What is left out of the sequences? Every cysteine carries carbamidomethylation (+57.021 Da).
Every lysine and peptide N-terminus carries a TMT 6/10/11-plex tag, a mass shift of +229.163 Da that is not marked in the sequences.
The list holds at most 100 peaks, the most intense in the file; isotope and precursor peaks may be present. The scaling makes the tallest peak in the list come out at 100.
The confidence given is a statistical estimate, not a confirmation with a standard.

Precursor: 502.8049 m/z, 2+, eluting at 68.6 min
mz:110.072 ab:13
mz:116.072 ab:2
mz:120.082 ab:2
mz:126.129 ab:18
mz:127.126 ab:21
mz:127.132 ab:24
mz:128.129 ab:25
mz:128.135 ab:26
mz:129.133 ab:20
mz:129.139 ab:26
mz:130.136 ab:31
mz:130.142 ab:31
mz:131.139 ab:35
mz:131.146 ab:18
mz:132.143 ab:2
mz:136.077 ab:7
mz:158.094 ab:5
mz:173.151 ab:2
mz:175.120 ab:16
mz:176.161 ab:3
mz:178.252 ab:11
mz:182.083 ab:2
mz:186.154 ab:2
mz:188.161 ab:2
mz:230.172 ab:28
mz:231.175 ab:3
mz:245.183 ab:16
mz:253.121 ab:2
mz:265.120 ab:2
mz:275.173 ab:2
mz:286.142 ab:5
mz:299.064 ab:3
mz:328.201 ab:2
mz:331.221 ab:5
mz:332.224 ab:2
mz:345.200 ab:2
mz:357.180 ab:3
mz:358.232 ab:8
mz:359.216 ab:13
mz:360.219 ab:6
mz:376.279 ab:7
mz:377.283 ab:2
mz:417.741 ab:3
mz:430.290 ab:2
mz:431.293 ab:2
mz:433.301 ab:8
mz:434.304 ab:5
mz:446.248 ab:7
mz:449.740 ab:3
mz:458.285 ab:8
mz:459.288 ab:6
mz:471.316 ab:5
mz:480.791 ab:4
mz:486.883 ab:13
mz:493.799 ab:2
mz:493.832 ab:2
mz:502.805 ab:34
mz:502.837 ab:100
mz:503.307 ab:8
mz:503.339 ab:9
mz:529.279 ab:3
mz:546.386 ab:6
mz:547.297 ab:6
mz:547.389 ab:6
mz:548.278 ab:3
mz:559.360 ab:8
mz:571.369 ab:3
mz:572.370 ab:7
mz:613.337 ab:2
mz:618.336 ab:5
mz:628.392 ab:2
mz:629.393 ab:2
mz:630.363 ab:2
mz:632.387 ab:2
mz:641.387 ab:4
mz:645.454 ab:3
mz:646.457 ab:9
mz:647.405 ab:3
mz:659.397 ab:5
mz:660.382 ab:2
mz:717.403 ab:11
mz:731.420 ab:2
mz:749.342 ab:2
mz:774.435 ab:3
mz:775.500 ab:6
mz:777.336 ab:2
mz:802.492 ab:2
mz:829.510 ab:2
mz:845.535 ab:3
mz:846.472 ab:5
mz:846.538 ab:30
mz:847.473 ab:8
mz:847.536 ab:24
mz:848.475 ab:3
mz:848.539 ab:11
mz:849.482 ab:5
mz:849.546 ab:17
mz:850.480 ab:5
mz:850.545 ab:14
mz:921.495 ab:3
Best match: TDTLGLR
Reliability: almost certain
Other possibilities: nothing close
Formula: C40[13C]4H78N11[15N]O14
Mass error: +8.7 ppm
Share of listed intensity explained: 46%
Bond coverage: 6 of 6
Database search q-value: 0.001
Protein's organism: Desulfitobacterium hafniense
Observed mass: 1003.595 Da
Order taken from the database: none
Fragment annotation: [(126.129, "reporter ion"), (127.126, "reporter ion"), (127.132, "reporter ion"), (128.129, "reporter ion"), (128.135, "reporter ion"), (129.133, "reporter ion"), (129.139, "reporter ion"), (130.136, "reporter ion"), (130.142, "reporter ion"), (131.139, "reporter ion"), (131.146, "reporter ion"), (132.143, "reporter ion iso1"), (158.094, "y1-17"), (175.120, "y1"), (230.172, "cleaved tag"), (231.175, "cleaved tag iso1"), (328.201, "y3-17"), (331.221, "b1"), (332.224, "b1 iso1"), (446.248, "b2"), (493.799, "parent-18^2"), (502.805, "parent^2"), (503.307, "parent^2 iso1"), (547.297, "b3"), (559.360, "y5"), (632.387, "a4"), (660.382, "b4"), (717.403, "b5")]

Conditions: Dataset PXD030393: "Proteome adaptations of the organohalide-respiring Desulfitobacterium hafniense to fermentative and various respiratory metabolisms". The sample material stems from Desulfitobacterium hafniense DCB-2. The sample: strain: DCB-2; material: cells; extract: OFF-Gel peptide fraction; fraction: 04. Protein cleavage by trypsin. The instrument was Orbitrap Fusion Lumos, and the fragmentation method was HCD.